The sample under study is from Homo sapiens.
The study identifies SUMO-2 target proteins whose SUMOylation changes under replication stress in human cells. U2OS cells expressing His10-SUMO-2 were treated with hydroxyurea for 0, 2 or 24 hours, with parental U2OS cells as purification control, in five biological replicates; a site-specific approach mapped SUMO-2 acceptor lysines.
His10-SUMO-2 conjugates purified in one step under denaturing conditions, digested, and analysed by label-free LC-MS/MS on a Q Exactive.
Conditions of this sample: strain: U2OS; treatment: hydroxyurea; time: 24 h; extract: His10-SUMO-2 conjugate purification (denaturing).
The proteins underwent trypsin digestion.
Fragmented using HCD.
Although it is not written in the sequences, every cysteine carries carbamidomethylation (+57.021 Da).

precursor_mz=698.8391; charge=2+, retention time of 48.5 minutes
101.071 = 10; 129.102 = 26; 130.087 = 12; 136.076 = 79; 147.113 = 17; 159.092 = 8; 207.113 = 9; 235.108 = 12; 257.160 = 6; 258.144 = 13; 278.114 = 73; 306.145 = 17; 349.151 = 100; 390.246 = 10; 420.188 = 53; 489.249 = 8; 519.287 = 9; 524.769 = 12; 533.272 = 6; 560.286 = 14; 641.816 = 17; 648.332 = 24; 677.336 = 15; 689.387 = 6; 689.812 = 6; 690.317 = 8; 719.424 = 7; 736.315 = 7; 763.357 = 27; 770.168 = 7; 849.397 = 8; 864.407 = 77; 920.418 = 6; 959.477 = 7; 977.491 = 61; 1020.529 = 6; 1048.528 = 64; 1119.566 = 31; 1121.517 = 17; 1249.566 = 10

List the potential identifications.
(carb)-AYAALTDEESRK
Certainty: confident

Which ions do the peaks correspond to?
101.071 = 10 ?; 129.102 = 26 y1-H2O; 130.087 = 12 y1-NH3; 136.076 = 79 Imm-Y; 147.113 = 17 y1; 159.092 = 8 ?; 207.113 = 9 internal YA-CO; 235.108 = 12 internal YA; 257.160 = 6 ?; 258.144 = 13 ?; 278.114 = 73 b2; 306.145 = 17 internal YAA; 349.151 = 100 b3; 390.246 = 10 y3; 420.188 = 53 b4; 489.249 = 8 y8 2+; 519.287 = 9 y4; 524.769 = 12 y9 2+; 533.272 = 6 b5; 560.286 = 14 y10 2+; 641.816 = 17 y11 2+; 648.332 = 24 y5; 677.336 = 15 ?; 689.387 = 6 ?; 689.812 = 6 ?; 690.317 = 8 ?; 719.424 = 7 ?; 736.315 = 7 ?; 763.357 = 27 y6; 770.168 = 7 ?; 849.397 = 8 ?; 864.407 = 77 y7; 920.418 = 6 ?; 959.477 = 7 y8-H2O; 977.491 = 61 y8; 1020.529 = 6 ?; 1048.528 = 64 y9; 1119.566 = 31 y10; 1121.517 = 17 ?; 1249.566 = 10 ?